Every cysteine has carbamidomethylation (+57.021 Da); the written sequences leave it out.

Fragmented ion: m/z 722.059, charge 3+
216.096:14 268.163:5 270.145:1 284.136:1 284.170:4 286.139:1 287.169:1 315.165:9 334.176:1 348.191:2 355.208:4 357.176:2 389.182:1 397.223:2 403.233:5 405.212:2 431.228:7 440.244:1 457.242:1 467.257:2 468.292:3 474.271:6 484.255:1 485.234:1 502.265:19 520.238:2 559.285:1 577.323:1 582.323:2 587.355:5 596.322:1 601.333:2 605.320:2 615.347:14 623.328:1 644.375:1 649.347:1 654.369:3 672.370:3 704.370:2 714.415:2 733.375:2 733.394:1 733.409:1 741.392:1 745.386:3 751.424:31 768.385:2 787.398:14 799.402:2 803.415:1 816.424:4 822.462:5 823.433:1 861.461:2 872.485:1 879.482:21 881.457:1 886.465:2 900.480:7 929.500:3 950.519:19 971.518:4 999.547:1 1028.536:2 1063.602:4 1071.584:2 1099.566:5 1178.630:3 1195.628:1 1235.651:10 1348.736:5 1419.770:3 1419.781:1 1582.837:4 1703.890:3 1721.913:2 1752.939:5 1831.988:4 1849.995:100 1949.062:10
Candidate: TNVPGLYAIGDIAGAPWLAHK
Probability correct: 99%
Chemical formula: C101H154N26O27
Calculated mass: 2163.1477 Da
Explained intensity: 77%
Bonds covered: 17 of 20
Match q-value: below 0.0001
Source protein: Dihydrolipoyl dehydrogenase (CCNA_01805, A0A0H3C955)
Residues: 303-323
Fragment annotation: 1849.995 is y18 | 751.424 is y6 | 879.482 is y8 | 950.519 is y9 | 502.265 is PGLYA internal | 216.096 is b2 | 615.347 is PGLYAI internal | 1949.062 is y19 | 1235.651 is y12 | 315.165 is b3 | 431.228 is PGLY internal | 1348.736 is y13 | 268.163 is PGL internal | 822.462 is y7 | 1752.939 is y17 | 1063.602 is y10 | 284.170 is y2 | 355.208 is y3 | 816.424 is b8 | 1831.988 is y18-H2O | 1582.837 is y15 | 1178.630 is y11 | 1419.770 is y14 | 745.386 is b7 | 468.292 is y4 | 929.500 is b9 | 654.369 is y5 | 582.323 is b6 | 405.212 is GLYA internal | 357.176 is AIGD internal | 605.320 is PWLAH internal | 799.402 is b8-NH3 | 397.223 is PWL internal | 348.191 is LYA internal | 287.169 is a3 | 334.176 is GLY internal | 286.139 is IGD internal | 440.244 is y8(2+)

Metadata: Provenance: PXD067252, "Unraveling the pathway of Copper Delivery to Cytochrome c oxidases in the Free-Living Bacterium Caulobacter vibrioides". Sample source (organism): Caulobacter vibrioides NA1000. The peptides come from proteins digested with trypsin. Data acquired on timsTOF Pro.